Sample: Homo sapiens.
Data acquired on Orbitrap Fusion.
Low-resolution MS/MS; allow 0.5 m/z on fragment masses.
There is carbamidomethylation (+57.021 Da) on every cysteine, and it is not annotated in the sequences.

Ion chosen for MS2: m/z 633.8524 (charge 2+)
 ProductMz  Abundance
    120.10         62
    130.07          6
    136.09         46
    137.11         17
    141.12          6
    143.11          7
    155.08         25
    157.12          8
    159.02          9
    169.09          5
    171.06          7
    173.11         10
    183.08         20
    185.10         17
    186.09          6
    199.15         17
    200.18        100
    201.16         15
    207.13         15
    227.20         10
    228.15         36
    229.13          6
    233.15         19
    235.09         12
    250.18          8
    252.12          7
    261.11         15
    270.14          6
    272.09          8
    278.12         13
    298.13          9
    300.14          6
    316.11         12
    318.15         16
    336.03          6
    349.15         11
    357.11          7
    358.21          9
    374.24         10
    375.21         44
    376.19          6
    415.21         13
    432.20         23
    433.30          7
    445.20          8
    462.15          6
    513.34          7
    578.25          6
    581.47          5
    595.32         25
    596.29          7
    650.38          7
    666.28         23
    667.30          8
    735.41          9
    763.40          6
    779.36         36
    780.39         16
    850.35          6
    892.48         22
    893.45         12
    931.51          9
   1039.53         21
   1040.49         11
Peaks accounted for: {"y1": 155.08, "y2": 318.15, "y3": 432.20, "y4": 595.32, "y5": 666.28, "y6": 779.36, "y7": 892.48, "y8": 1039.53, "b2": 228.15, "b3": 375.21, "y2-H2O": 300.14, "y3-NH3": 415.21, "y4-NH3": 578.25, "b3-H2O": 357.11, "b3-NH3": 358.21, "b8-H2O": 931.51, "a2": 200.18, "immonium F": 120.10, "immonium Y": 136.09, "b3 13C": 376.19, "y3 13C": 433.30, "y4 13C": 596.29, "y5 13C": 667.30, "y6 13C": 780.39, "y7 13C": 893.45, "y8 13C": 1040.49}
Ranking:
1. NLFILAYNYK(+8) (confidence 0.99)
Chemical formula: C56[13C]6H91N11[15N]2O15
Calculated monoisotopic mass: 1265.6900 Da
Share of listed intensity explained: 61%
Species: Homo sapiens
Measured neutral mass: 1265.690 Da
Stretches of unproven order: N1-L2